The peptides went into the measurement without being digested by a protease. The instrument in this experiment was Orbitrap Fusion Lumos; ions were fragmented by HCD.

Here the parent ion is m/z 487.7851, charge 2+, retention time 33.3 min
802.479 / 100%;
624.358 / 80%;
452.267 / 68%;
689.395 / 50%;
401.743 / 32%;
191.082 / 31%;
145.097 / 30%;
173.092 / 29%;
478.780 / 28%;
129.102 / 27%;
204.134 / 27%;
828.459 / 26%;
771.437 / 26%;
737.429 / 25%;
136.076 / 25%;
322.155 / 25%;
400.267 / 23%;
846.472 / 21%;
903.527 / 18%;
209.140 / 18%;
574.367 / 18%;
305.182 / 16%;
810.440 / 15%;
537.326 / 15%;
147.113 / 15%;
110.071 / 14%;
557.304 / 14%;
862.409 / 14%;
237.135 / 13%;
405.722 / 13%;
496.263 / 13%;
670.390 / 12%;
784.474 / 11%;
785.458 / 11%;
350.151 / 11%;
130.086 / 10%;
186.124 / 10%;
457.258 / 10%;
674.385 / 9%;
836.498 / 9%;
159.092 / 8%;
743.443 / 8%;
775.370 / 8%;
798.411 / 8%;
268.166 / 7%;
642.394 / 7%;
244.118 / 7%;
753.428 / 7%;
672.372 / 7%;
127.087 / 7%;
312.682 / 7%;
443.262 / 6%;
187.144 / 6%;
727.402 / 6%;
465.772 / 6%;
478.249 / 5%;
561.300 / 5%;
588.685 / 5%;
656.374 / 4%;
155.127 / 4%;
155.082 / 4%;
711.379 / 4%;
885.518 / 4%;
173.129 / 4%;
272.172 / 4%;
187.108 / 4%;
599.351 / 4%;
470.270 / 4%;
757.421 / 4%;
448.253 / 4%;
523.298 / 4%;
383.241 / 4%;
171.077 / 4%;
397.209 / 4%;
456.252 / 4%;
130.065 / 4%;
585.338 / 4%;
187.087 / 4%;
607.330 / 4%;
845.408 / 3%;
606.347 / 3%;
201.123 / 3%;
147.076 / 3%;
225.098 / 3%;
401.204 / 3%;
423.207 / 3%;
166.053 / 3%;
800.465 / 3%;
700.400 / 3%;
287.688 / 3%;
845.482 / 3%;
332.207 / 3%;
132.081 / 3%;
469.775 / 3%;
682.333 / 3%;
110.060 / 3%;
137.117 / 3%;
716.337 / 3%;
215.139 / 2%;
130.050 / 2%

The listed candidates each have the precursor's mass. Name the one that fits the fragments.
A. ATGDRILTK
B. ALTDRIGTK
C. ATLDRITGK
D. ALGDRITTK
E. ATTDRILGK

C = ATLDRITGK.

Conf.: confident
Annotation: 129.102 [y1-H2O], 130.086 [y1-NH3], 145.097 [a2], 147.113 [y1], 155.082 [b2-H2O], 173.092 [b2], 186.124 [y2-H2O], 187.108 [y2-NH3], 187.144 [int TL-CO], 201.123 [y4-NH3^2], 204.134 [y2], 215.139 [int TL], 268.166 [b3-H2O], 287.688 [y5^2], 305.182 [y3], 401.204 [b4], 401.743 [y7^2], 443.262 [y8-H2O^2], 452.267 [y8^2], 478.780 [prec-H2O^2], 557.304 [b5], 574.367 [y5], 642.394 [a6], 670.390 [b6], 672.372 [y6-NH3], 689.395 [y6], 743.443 [a7], 753.428 [b7-H2O], 771.437 [b7], 784.474 [y7-H2O], 785.458 [y7-NH3], 800.465 [a8], 802.479 [y7], 828.459 [b8], 885.518 [y8-H2O], 903.527 [y8]